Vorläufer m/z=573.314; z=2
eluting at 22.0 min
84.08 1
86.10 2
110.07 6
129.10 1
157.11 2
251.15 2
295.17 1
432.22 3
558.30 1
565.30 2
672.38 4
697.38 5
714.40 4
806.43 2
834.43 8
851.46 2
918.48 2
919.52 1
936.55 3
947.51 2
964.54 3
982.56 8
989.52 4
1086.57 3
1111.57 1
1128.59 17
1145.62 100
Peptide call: RAASTARHLY (99%)
PTMs: none
Chemical formula: C49H80N18O14
Theoretical neutral mass: 1144.6101 Da
Cleavages seen: 6 of 9
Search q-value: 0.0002
Precursor neutral mass: 1144.613 Da
What each peak is: 1145.62: parent, 834.43: b8-NH3, 110.07: imm H, 697.38: b7-NH3, 714.40: b7, 989.52: y9, 964.54: b9, 936.55: a9, 432.22: y3, 947.51: b9-NH3, 918.48: y8, 86.10: imm L/I, 851.46: b8, 558.30: b6, 295.17: y2

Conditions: Sample species: Homo sapiens. Conditions of this sample: extract: MHC class I immunoprecipitated peptides. Which protease was used? None; the peptides were measured undigested. The measurements were made on orbitrap.